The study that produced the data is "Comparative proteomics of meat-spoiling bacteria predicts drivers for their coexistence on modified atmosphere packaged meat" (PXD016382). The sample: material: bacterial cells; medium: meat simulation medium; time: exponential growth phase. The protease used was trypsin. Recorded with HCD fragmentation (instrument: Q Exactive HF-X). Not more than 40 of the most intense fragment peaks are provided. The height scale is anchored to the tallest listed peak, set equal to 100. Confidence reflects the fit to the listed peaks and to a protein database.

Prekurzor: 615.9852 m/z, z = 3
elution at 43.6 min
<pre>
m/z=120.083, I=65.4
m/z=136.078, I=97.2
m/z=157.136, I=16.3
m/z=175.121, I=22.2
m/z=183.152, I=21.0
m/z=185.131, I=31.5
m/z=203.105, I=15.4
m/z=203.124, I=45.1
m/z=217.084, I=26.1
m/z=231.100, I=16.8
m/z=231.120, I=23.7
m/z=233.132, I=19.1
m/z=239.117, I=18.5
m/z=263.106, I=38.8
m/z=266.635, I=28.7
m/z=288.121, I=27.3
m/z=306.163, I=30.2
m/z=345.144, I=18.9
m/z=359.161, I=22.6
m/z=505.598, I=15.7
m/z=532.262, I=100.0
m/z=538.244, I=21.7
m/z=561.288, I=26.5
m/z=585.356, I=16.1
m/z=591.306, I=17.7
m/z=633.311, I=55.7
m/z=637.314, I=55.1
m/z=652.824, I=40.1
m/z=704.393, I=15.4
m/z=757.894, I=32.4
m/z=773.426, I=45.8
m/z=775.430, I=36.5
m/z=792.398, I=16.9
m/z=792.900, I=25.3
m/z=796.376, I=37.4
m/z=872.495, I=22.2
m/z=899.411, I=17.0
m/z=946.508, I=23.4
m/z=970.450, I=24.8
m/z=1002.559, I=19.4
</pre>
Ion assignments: [(175.121, "y1"), (585.356, "y5"), (652.824, "y11^2+"), (757.894, "y13^2+"), (505.598, "y13^3+"), (231.120, "b2"), (203.124, "a2"), (120.083, "immonium F")]
Proposed peptide: MVTPIFGEQEEPKGQR, 90%
Mods: none
Precursor error: +13.4 ppm
Protein: VOC family protein (RAK27_09415, A0AAW9K6J8)
Position in protein: 53-68
Species: Carnobacterium maltaromaticum
Probable co-eluting peptide: SEAAVADEVLAR (2+), giving b2 217.084, b3 288.121, b4 359.161, y7 773.426, y8 872.495